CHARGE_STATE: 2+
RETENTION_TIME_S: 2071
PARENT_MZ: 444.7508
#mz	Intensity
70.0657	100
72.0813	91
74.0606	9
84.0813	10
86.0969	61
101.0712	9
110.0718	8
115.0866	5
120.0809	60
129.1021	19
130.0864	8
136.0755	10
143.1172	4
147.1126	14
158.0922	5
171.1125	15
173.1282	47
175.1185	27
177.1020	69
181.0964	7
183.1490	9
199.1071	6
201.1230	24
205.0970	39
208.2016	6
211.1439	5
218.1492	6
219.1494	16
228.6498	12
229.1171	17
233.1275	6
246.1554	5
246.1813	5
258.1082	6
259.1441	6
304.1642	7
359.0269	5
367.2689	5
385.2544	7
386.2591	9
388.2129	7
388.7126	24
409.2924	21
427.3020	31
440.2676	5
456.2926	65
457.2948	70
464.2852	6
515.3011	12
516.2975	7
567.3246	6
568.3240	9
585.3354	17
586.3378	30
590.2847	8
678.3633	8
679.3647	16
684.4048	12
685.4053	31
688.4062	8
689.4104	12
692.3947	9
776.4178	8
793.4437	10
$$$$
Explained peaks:
- y1, 175.1185
- y2, 246.1554
- y4, 456.2926
- y4²⁺, 228.6498
- y5, 585.3354
- y6, 684.4048
- b2, 205.0970
- b3, 304.1642
- y1-NH3, 158.0922
- y5-H2O, 567.3246
- a2, 177.1020
- int(PI-CO), 183.1490
- int(VE-CO), 201.1230
- int(PI), 211.1439
- int(VE), 229.1171
- imm P, 70.0657
- imm V, 72.0813
- imm L/I, 86.0969
- imm F, 120.0809
Match: GFVEPIAR
Est. probability: 99%
Other contenders: none in contention
Formula: C41H65N11O11
Monoisotopic mass: 887.4865 Da
Explained intensity: 52%
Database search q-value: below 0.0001
Protein match: Fe-S cluster assembly protein SufB (RAM_14380, A0A9R0U827)
Taxon: Amycolatopsis mediterranei
Measured neutral mass: 887.487 Da

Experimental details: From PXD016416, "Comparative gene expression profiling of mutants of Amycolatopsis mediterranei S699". organism=Amycolatopsis mediterranei S699. Cells lysed in SDS/DTT buffer with heat-freeze cycles and bead beating, acetone/TCA precipitation, trypsin digestion (in-solution or in-gel), nanoLC C18 reversed-phase with data-dependent MS/MS on an Orbitrap. Recorded for this sample: material: cells. enzyme=trypsin. Instrument | Q Exactive.